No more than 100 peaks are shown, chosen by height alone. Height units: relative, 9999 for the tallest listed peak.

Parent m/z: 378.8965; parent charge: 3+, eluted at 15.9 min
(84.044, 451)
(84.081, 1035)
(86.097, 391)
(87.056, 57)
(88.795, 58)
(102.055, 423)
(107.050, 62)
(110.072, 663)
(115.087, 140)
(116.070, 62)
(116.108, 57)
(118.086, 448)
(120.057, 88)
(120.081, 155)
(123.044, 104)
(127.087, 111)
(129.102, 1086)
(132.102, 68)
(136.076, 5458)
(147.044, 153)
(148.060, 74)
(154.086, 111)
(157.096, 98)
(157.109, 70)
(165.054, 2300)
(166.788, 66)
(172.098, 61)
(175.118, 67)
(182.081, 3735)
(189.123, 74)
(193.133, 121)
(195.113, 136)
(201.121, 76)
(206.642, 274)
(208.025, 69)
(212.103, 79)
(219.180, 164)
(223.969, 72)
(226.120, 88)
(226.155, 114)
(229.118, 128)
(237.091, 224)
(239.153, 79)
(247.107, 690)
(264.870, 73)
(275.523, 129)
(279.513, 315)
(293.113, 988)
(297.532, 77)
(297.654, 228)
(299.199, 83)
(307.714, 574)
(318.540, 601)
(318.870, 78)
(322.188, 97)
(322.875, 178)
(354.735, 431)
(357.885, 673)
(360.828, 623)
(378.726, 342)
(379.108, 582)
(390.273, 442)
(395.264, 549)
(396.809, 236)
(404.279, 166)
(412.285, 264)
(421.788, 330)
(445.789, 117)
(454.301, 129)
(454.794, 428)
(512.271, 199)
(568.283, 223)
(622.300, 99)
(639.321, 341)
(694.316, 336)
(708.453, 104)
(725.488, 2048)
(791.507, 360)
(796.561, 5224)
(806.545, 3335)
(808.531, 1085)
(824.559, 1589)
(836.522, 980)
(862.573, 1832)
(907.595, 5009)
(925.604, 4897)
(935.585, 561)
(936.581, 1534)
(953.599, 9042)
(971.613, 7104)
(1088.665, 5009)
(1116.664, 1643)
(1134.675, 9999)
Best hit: RVRKGKVEY, probability 0.99
Mass error: +0.7 ppm | Explained intensity: 56% | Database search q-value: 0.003 | Source protein: Chromobox protein homolog 7 (CBX7, O95931) | Species: Homo sapiens | Neutral mass: 1133.668 Da | Residues whose order the peaks leave open: R1-R3, K4-G5
Interpreted peaks:
- imm E-H2O, 84.044
- imm K-NH3, 84.081
- imm E, 102.055
- b2-NH3++, 120.081
- imm Y, 136.076
- y1+, 182.081
- b3++, 206.642
- b2-NH3+, 239.153
- y2-H2O+, 293.113
- b5++, 299.199
- b6-NH3++, 354.735
- b6+, 725.488
- a7+, 796.561
- b7-H2O+, 806.545
- b7+, 824.559
- a8+, 925.604
- b8-H2O+, 935.585
- b8-NH3+, 936.581
- b8+, 953.599
- precursor+, 1134.675

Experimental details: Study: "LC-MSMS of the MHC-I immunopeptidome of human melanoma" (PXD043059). The sample comes from Homo sapiens. Experimental condition: extract: MHC class I immunoprecipitated peptides. There was no protease digestion in this experiment. Run on orbitrap.